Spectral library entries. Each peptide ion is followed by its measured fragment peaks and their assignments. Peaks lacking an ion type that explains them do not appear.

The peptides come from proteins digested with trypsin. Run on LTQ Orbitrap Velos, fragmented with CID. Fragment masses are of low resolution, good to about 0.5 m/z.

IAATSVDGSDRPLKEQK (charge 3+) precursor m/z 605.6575
532.35 2 = y4
544.44 6 = y15^3
568.12 2 = y16^3
579.55 7 = y10^2
637.06 7 = y11^2
686.60 8 = y12^2
730.13 20 = y13^2
771.19 6 = b15^2
780.68 26 = y14^2
807.18 17 = y15-H2O^2
816.18 100 = y15^2
851.68 26 = y16^2
Match confidence: almost certain, 99%